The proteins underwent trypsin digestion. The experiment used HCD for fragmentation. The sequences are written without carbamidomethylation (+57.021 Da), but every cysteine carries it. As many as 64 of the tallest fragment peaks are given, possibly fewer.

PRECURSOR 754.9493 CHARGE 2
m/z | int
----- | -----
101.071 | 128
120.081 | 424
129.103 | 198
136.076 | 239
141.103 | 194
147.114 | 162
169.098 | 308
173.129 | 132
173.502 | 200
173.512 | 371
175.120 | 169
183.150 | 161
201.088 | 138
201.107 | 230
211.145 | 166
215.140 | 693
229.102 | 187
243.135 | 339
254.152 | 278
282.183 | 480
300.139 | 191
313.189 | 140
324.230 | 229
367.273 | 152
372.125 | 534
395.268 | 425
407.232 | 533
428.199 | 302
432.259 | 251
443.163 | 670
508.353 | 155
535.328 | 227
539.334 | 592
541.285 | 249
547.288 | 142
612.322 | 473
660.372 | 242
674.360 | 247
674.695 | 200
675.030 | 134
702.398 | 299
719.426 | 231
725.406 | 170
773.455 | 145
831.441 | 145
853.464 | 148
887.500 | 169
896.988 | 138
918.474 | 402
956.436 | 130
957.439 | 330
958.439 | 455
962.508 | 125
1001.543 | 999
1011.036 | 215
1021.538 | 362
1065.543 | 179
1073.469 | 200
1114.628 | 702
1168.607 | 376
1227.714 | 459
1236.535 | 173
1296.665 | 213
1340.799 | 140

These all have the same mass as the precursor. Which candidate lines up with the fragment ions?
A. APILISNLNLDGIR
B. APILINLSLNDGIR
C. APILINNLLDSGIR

Option C, APILINNLLDSGIR. Count the b and y ions that match: 10 for A, 11 for B and 15 for C.

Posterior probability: 99%
Assignments:
1001.543  y9
1114.628  y10
282.183  b3
1227.714  y11
395.268  b4
169.098  b2
432.259  y4
660.372  y6
719.426  y13^2
324.230  int. PIL
141.103  a2
175.120  y1
887.500  y8
508.353  b5
367.273  a4
773.455  y7
547.288  y5
1340.799  y12
Probable second peptide in the scan: LEPMAQLAIQFGNDSIKPYK, 3+, precursor 755.07. Ions: y1 147.114, b2 243.135, y3 407.232, y4 535.328, y9 1021.538, y10 1168.607, y11 1296.665